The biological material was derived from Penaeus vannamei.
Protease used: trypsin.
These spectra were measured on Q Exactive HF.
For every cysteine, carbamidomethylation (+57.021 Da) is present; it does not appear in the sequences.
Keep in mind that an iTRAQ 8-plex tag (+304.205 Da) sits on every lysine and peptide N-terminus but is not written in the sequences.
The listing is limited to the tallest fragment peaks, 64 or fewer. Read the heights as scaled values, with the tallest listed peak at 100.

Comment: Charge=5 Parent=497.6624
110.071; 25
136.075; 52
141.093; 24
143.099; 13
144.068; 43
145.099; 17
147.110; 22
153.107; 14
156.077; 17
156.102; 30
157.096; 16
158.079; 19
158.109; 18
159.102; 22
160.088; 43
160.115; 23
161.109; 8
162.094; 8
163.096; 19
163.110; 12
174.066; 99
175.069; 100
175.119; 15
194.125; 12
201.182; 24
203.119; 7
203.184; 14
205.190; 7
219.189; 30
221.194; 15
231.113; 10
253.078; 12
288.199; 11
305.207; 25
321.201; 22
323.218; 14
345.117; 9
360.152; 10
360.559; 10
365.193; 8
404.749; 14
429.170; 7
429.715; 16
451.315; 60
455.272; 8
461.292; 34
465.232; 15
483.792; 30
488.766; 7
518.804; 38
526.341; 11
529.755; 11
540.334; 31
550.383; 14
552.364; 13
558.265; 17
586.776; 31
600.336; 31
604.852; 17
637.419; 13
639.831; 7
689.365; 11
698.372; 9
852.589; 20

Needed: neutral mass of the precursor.
2483.276 Da, from (m/z − 1.00728) × 5.

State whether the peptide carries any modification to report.
No, nothing to report.

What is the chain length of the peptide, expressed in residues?
A total of 17 residues.

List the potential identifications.
GEHTEAEGGIYDISNKR
Estimated confidence: 0.99

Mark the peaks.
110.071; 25 imm. H
136.075; 52 imm. Y
141.093; 24 ?
143.099; 13 ?
144.068; 43 ?
145.099; 17 ?
147.110; 22 ?
153.107; 14 ?
156.077; 17 ?
156.102; 30 ?
157.096; 16 ?
158.079; 19 ?
158.109; 18 ?
159.102; 22 ?
160.088; 43 ?
160.115; 23 ?
161.109; 8 ?
162.094; 8 ?
163.096; 19 ?
163.110; 12 ?
174.066; 99 ?
175.069; 100 ?
175.119; 15 y1
194.125; 12 ?
201.182; 24 ?
203.119; 7 ?
203.184; 14 ?
205.190; 7 ?
219.189; 30 ?
221.194; 15 ?
231.113; 10 ?
253.078; 12 ?
288.199; 11 ?
305.207; 25 ?
321.201; 22 ?
323.218; 14 ?
345.117; 9 ?
360.152; 10 ?
360.559; 10 ?
365.193; 8 b4++
404.749; 14 y4++
429.170; 7 ?
429.715; 16 b5++
451.315; 60 ?
455.272; 8 ?
461.292; 34 y5++
465.232; 15 b6++
483.792; 30 ?
488.766; 7 ?
518.804; 38 y6++
526.341; 11 ?
529.755; 11 b7++
540.334; 31 ?
550.383; 14 ?
552.364; 13 ?
558.265; 17 b8++
586.776; 31 b9++
600.336; 31 y7++
604.852; 17 ?
637.419; 13 ?
639.831; 7 ?
689.365; 11 ?
698.372; 9 ?
852.589; 20 ?

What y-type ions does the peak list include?
y1, y4, y5, y6 and y7.